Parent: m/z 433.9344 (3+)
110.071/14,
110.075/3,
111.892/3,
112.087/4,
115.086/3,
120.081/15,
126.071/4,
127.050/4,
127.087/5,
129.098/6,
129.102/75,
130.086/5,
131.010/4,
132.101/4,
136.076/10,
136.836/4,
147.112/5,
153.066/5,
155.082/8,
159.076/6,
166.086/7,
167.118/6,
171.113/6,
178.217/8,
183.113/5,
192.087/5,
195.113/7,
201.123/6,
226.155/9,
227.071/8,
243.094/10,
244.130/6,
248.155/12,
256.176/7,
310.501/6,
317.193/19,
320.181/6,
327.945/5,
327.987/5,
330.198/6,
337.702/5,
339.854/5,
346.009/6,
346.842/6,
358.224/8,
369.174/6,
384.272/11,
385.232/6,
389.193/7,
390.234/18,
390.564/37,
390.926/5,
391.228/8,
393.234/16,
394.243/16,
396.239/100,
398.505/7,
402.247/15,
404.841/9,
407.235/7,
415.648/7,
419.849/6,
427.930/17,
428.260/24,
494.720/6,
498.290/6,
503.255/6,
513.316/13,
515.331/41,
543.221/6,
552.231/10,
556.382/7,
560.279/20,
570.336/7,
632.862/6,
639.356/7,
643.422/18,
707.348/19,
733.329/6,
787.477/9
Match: RVKEGSKIRNL, 99%
Modifications: none | Chemical formula: C55H102N20O16 | Calculated monoisotopic mass: 1298.7783 Da | Precursor mass error: +2.4 ppm | Matched intensity: 28% | Bonds covered: 8 of 10 | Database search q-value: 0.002 | Protein match: Ribonuclease P protein subunit p25 (RPP25, Q9BUL9) | Measured neutral mass: 1298.781 Da | Order taken from the database: R1-V2, R9-N10
Ions assigned: y1 +L = 132.101; y3 +RN = 402.247; y4 +I = 515.331; y5 +K = 643.422; y7 +GS = 787.477; y7++ = 394.243; b2 +RV = 256.176; b3 +K = 384.272; b4 +E = 513.316; b5 +G = 570.336; b7++ +SK = 393.234; y7-H2O++ = 385.232; b2-NH3++ = 120.081; b4-H2O++ = 248.155; b6-H2O = 639.356; b6-H2O++ = 320.181; prec-H2O+++ = 427.930; prec-NH3+++ = 428.260; immonium R-NH3 = 112.087

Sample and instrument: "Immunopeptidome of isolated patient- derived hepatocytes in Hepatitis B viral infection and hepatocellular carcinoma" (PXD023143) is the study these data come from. The specimen is from Homo sapiens. Enzyme field: none; sample not digested. Run on Orbitrap Fusion Lumos, fragmented with HCD.